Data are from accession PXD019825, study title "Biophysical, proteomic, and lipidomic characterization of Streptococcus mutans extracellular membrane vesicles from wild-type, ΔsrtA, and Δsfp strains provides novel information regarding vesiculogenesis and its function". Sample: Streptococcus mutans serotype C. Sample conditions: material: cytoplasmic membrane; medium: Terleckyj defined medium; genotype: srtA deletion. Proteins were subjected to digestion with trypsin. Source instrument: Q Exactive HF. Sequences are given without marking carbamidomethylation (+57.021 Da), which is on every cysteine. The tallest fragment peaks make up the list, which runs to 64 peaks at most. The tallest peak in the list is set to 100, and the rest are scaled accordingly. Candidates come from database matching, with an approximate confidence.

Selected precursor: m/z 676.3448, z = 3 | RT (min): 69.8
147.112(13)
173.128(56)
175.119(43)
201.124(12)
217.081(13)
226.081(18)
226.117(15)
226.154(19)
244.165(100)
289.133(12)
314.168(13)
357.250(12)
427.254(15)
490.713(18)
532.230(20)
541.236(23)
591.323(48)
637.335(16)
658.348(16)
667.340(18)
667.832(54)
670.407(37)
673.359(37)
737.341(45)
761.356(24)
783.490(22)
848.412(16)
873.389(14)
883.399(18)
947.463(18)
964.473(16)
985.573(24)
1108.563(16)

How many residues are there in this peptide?
Residues: 17.

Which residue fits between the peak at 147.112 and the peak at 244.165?
The two peaks differ by 97.053; this matches proline (P), residue mass 97.053.

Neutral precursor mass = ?
2026.013 Da, found by subtracting 1.00728 from the m/z and multiplying the difference by 3.

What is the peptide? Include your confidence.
{"FSDHLHQDTYILAELPK": 0.99}

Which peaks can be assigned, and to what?
244.17 is y2, 737.34 is b6, 670.41 is y6, 541.24 is b9^2, 783.49 is y7, 532.23 is b9-18^2, 226.15 is y2-18, 490.71 is b8^2, 637.34 is y11-17^2, 427.25 is internal ILAE, 147.11 is y1, 314.17 is internal LAE, 357.25 is y3

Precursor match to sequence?
Taking 676.3459 as the calculated m/z, the error equals -1.7 ppm.

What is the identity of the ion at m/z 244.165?
The ion at m/z 244.165 is y2, corresponding to the last 2 residues (PK), charge 1+.